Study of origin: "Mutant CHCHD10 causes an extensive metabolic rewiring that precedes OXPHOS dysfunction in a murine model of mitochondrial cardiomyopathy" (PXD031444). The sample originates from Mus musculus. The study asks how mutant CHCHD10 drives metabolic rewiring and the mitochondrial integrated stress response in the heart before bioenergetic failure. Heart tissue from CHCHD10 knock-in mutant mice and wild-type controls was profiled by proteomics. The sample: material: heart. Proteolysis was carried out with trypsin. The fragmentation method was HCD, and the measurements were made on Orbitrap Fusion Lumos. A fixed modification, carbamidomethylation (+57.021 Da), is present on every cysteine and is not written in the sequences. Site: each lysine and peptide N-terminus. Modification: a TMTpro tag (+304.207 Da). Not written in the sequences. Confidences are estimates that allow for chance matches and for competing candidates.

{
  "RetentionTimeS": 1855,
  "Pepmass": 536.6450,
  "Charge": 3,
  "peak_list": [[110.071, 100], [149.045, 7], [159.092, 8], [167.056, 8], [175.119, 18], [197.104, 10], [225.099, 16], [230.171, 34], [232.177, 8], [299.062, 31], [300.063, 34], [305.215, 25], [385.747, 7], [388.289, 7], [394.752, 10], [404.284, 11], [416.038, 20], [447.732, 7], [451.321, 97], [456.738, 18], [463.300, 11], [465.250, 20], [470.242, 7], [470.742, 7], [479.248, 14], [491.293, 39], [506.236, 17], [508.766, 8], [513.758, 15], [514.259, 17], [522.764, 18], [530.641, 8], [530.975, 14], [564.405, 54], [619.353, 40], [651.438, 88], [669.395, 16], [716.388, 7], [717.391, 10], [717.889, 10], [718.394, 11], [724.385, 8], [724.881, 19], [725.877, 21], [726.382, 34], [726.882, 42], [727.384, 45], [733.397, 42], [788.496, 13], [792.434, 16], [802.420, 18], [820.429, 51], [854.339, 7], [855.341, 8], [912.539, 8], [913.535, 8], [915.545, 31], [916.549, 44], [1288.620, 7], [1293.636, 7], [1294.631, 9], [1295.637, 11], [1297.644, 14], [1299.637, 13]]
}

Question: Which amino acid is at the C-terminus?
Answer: Residue: lysine (K).

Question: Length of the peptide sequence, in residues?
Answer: The peptide has 8 residues.

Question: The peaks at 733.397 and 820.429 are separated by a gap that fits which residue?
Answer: The spacing of 87.032 matches serine (S), whose residue mass is 87.032.

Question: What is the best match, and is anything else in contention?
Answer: WQNSHSIK
Confidence in the match: 99%

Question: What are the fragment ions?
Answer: [(110.071, "imm(H)"), (451.321, "y(1)"), (651.438, "y(3)"), (564.405, "y(2)"), (820.429, "b(4)"), (733.397, "b(3)"), (619.353, "b(2)"), (491.293, "b(1)"), (305.215, "whole tag"), (522.764, "b(6)^2"), (802.420, "b(4)-18"), (514.259, "b(6)-18^2 isotope"), (792.434, "a(4)"), (225.099, "internal SH"), (513.758, "b(6)-18^2"), (530.975, "precursor-18^3 isotope"), (479.248, "b(5)^2"), (788.496, "y(4)"), (463.300, "a(1)"), (197.104, "internal SH-28"), (394.752, "y(4)^2"), (530.641, "precursor-18^3"), (159.092, "imm(W)"), (470.742, "b(5)-18^2 isotope"), (385.747, "y(4)-18^2"), (470.242, "b(5)-18^2")]

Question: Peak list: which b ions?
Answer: b1, b2, b3, b4, b5 and b6.

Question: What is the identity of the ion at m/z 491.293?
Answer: m/z 491.293 represents b(1), namely the first residue (W), charge 1+.

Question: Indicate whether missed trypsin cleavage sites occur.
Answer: No, none.